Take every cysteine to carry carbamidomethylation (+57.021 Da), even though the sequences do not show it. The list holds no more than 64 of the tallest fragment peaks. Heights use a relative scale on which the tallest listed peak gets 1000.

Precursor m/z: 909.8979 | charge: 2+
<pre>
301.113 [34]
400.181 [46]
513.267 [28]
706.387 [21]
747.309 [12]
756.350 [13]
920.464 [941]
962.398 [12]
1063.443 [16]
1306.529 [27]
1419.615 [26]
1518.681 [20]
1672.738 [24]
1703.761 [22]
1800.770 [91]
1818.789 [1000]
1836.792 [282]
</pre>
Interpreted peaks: b3 (301.113), b4 (400.181), b5 (513.267), y6 (747.309), b7 (756.350), y8 (962.398), y9 (1063.443), y11 (1306.529), y12 (1419.615), y13 (1518.681), y15 (1703.761), precursor (1818.789)
Putative peptide: DGQVINETSQHHD[-18.0106]DLE (prob. 15%); DGQVINETSQHHDD[-18.0106]LE (prob. 15%); DGQVINETSQHHDDLE[-18.0106] (prob. 10%)
Precursor neutral mass: 1817.781 Da

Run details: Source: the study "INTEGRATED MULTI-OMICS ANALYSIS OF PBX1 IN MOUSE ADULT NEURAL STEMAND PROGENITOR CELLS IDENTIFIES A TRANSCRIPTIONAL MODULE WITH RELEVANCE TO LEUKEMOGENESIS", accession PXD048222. In terms of species, the sample is from Mus musculus. Digestion enzyme: trypsin. Data were collected on timsTOF Pro 2. These are deconvoluted peaks, so an ion of higher charge, the precursor included, can appear at its 1+ m/z.